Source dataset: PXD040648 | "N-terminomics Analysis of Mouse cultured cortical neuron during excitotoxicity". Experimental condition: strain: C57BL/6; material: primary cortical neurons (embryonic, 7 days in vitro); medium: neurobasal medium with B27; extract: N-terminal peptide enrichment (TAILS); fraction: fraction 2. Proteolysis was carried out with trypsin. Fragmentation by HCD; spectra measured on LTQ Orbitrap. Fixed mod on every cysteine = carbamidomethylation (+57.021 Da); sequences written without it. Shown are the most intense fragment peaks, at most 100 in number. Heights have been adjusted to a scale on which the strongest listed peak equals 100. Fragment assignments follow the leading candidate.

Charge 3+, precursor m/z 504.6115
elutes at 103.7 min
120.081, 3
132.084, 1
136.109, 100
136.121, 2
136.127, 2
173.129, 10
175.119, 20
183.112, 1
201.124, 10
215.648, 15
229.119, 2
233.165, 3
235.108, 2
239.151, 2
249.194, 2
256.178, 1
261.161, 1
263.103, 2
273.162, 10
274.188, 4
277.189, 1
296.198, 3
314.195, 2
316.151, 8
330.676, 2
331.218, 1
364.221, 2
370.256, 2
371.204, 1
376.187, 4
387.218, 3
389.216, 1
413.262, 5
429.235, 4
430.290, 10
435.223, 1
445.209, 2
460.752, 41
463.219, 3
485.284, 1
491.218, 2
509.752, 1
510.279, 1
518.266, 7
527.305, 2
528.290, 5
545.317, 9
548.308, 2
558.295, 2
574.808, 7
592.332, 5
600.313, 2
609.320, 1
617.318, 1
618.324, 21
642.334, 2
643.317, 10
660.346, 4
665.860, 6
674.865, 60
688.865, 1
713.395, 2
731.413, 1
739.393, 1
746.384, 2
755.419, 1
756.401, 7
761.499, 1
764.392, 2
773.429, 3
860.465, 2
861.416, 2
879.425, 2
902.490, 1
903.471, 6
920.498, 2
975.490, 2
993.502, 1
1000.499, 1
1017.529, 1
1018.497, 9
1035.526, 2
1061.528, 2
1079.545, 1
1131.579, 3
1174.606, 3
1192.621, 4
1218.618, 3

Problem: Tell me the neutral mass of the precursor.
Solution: Multiplying (m/z − 1.00728) by 3 gives a neutral mass of 1510.813 Da.

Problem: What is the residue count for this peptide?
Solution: 12 residues long.

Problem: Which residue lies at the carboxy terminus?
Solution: R, arginine.

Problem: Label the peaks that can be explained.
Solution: 175.119 is y1 +R, 331.218 is y2 +R, 430.290 is y3 +V, 215.648 is y3²⁺, 545.317 is y4 +D, 273.162 is y4²⁺, 660.346 is y5 +D, 330.676 is y5²⁺, 773.429 is y6 +L, 387.218 is y6²⁺, 920.498 is y7 +F, 460.752 is y7²⁺, 1035.526 is y8 +D, 518.266 is y8²⁺, 574.808 is y9²⁺ +L, 618.324 is y10²⁺ +S, 674.865 is y11²⁺ +L, 277.189 is b2 +(+32.06)-ML, 364.221 is b3 +S, 592.332 is b5 +LD, 314.195 is y2-NH3, 413.262 is y3-NH3, 527.305 is y4-H2O, 528.290 is y4-NH3, 642.334 is y5-H2O, 643.317 is y5-NH3, 755.419 is y6-H2O, 756.401 is y6-NH3, 902.490 is y7-H2O, 903.471 is y7-NH3, 1018.497 is y8-NH3, 509.752 is y8-NH3²⁺, 1131.579 is y9-NH3, 1218.618 is y10-NH3, 609.320 is y10-H2O²⁺, 665.860 is y11-H2O²⁺, 136.109 is a1, 249.194 is a2, 173.129 is internal LS-CO, 183.112 is internal LS-H2O, 201.124 is internal LS, 229.119 is internal LD, 233.165 is internal FL-CO, 235.108 is internal DF-CO, 256.178 is internal VR, 261.161 is internal FL, 263.103 is internal DF, 316.151 is internal SLD, 371.204 is internal DVR, 376.187 is internal LDF, 429.235 is internal LSLD, 463.219 is internal SLDF, 491.218 is internal DFLD, 120.081 is imm. F

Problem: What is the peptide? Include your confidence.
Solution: (+32.06)-MLSLDFLDDVRR
Confidence: fairly confident

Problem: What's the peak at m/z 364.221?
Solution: Ion: b3. m/z: 364.221. Corresponds to the first 3 residues (MLS), charge 1+.

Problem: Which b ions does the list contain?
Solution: b2, b3 and b5.

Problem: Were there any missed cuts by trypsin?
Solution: It contains 1, located after R11.

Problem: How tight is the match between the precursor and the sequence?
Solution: m/z (calc) = 504.6111; error = +0.7 ppm.